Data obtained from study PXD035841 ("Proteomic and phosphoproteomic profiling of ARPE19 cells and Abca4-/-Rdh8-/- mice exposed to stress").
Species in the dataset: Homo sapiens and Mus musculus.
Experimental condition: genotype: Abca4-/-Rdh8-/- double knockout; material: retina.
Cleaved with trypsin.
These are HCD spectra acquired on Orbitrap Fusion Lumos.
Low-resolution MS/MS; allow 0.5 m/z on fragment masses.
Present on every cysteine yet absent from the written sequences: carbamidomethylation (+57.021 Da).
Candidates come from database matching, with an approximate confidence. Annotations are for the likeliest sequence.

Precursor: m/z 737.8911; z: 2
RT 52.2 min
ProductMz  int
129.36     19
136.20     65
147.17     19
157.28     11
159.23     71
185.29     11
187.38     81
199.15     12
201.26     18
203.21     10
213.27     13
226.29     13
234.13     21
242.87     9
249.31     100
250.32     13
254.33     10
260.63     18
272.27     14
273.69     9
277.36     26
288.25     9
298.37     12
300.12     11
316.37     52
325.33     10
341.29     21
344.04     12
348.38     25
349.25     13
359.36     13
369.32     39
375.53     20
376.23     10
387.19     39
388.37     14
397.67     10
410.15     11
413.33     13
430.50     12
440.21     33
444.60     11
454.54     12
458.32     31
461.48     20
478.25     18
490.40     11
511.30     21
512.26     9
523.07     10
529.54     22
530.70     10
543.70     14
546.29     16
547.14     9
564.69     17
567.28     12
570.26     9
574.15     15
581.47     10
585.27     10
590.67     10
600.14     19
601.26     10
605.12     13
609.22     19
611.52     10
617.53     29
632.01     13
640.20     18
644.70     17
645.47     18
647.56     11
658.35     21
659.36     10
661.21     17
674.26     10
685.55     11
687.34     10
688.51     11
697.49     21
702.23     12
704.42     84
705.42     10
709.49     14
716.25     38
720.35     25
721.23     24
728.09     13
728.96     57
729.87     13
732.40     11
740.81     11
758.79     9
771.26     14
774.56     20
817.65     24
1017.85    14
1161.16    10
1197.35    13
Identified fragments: 147.17 y1 | 375.53 y3 | 546.29 y4 | 617.53 y5 | 704.42 y6 | 817.65 y7 | 1017.85 y9 | 187.38 b2 | 316.37 b3 | 387.19 b4 | 458.32 b5 | 658.35 b7 | 298.37 b3-H2O | 369.32 b4-H2O | 440.21 b5-H2O | 511.30 b6-H2O | 159.23 a2 | 288.25 a3 | 359.36 a4 | 529.54 b6 or y4-NH3 | 728.96 parent-H2O++ | 388.37 b4 M+1 | 512.26 b6-H2O M+1 | 659.36 b7 M+1 | 705.42 y6 M+1
Best candidate: SVEAAAELSAK[Carbamyl]DLK (confidence 90%)
PTMs: carbamylation on K11
Molecular formula: C62H107N17O24
Precursor error: +0.1 ppm
Explained intensity: 39%
Bonds covered: 10 of 13
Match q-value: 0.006
Measured neutral mass: 1473.768 Da
Order not shown by the fragments: S1-V2, A6-E7, D12-L13